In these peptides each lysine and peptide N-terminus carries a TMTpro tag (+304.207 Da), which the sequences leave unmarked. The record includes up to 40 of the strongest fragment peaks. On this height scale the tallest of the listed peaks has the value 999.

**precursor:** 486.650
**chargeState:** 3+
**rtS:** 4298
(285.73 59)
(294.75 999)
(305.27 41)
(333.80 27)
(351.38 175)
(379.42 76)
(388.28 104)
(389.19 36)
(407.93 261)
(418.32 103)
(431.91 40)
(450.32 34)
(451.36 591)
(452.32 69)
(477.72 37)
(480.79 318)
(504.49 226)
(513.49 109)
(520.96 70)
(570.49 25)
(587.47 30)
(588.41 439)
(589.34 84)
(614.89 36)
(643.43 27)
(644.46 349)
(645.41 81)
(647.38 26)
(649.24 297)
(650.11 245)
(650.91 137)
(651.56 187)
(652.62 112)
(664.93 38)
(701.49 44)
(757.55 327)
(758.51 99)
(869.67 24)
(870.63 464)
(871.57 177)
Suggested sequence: LPELLHK (confident)
Mods: only the fixed ones; Chemical formula: C56[13C]14H118N12[15N]4O16; Share of listed intensity explained: 75%; Observed mass: 1456.928 Da; Order taken from the database: P2-E3
Fragment annotation:
y2++	294.75
y3++	351.38
b4++	379.42
y4++	407.93
b1+	418.32
y1+	451.36
y1+ isotope	452.32
prec-H2O+++	480.79
b6++	504.49
y6++	520.96
y2-H2O+	570.49
y2+	588.41
y2+ isotope	589.34
b3+	644.46
b3+ isotope	645.41
y3+	701.49
b4+	757.55
b4+ isotope	758.51
b5+	870.63
b5+ isotope	871.57

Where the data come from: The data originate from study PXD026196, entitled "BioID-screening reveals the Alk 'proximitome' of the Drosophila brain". The sample under study is from Drosophila melanogaster. Conditions of this sample: material: larval brain; extract: streptavidin pull-down of biotinylated proteins. Digested with trypsin. For these measurements the instrument was Orbitrap Fusion Lumos and fragmentation was done by CID. The fragment scans are low resolution (about ±0.5 m/z).